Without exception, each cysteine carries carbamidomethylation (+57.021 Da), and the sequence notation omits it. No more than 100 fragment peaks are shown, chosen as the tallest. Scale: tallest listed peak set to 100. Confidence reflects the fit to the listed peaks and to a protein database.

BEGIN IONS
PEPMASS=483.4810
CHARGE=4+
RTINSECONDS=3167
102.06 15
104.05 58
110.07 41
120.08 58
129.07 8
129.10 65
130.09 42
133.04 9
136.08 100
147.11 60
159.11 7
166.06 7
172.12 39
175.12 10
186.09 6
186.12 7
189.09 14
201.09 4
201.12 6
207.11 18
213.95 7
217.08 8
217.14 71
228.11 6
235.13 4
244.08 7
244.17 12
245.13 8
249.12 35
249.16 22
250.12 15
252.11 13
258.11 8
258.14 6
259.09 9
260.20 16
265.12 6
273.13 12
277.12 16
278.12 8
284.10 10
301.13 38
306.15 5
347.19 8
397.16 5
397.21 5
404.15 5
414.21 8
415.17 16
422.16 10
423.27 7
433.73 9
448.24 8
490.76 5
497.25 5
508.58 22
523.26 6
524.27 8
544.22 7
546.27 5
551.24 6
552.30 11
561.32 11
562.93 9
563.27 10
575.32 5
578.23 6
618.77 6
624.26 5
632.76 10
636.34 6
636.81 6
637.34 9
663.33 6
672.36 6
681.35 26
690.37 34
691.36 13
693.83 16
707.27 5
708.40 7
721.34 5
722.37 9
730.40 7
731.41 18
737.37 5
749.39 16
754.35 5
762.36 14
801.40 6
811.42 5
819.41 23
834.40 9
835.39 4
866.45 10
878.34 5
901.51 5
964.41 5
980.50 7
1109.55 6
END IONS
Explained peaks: -
Sequence: no reliable match

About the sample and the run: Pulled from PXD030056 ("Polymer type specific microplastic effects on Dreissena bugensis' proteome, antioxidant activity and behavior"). This one is from Dreissena rostriformis bugensis. Experimental condition: material: digestive gland. Enzyme: trypsin. Acquired on Q Exactive HF-X.